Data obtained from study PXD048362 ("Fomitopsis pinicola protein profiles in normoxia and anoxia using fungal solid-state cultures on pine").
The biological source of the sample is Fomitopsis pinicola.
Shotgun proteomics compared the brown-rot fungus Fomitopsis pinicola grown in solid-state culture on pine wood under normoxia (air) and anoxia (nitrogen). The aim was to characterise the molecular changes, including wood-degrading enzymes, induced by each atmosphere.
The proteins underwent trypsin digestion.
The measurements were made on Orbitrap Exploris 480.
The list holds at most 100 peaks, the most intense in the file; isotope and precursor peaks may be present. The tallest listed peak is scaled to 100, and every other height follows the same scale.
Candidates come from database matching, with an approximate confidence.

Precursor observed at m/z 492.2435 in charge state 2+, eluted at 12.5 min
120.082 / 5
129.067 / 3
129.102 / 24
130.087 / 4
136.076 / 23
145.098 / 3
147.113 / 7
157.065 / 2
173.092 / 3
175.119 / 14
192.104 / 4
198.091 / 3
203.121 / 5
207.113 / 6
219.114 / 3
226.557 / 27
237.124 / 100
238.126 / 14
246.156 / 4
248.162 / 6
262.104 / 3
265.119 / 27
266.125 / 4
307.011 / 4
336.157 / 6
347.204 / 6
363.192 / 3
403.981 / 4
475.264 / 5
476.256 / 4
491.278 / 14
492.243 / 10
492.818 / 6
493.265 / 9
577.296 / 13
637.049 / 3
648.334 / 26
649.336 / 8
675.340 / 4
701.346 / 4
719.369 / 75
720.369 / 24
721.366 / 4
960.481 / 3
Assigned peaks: 175.119 is y1 +R | 246.156 is y2 +A | 347.204 is y3 +T | 577.296 is y5 +TE | 648.334 is y6 +A | 719.369 is y7 +A | 265.119 is b2 +TY | 336.157 is b3 +A | 237.124 is a2 | 492.243 is prec(2+) | 145.098 is int AT-28 | 173.092 is int AT | 136.076 is Y immonium | 238.126 is a2 M+1 | 266.125 is b2 M+1 | 649.336 is y6 M+1 | 720.369 is y7 M+1 | 721.366 is y7 M+2
Candidates, best first:
1. TYAATETAR (prob. 0.99)
PTMs: none; Elemental formula: C41H66N12O16; Monoisotopic mass: 982.4720 Da; Precursor error: +0.5 ppm; Cleavages seen: 6 of 8; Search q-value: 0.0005; Observed mass: 982.472 Da; Residues the ladder does not order: T1-Y2, T5-E6